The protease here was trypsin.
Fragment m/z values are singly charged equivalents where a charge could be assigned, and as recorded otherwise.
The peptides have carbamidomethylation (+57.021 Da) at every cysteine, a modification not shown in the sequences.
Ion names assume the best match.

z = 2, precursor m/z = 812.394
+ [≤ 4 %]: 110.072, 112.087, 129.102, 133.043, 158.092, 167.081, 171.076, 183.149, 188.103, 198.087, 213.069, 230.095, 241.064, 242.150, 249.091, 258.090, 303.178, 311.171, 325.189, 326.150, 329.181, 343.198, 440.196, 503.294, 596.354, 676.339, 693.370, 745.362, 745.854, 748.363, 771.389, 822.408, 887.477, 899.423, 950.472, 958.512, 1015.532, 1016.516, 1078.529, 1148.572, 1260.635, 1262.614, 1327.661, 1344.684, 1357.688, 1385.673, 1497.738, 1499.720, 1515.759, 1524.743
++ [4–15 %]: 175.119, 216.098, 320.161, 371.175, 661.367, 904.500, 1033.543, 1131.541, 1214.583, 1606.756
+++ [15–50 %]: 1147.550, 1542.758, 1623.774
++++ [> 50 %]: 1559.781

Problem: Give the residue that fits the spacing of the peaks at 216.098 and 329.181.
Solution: A residue mass of 113.084, that of leucine or isoleucine (L/I), matches the observed gap of 113.083.

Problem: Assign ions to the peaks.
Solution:
175.119: y1 +R
661.367: y5
904.500: y7 +SR
1033.543: y8 +E
1148.572: y9 +D
216.098: b2 +NT
329.181: b3 +L
158.092: y1-NH3
887.477: y7-NH3
1015.532: y8-H2O
1016.516: y8-NH3
1131.541: y9-NH3
1344.684: y11-CH4SO
198.087: b2-H2O
311.171: b3-H2O
899.423: b8-CH4SO
1385.673: b12-CH4SO
188.103: a2
1623.774: prec
112.087: imm(R-NH3)

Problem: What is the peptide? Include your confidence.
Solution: NTLM(ox)DESRPLFER (very strong)

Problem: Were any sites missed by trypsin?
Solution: Missed cleavages: none.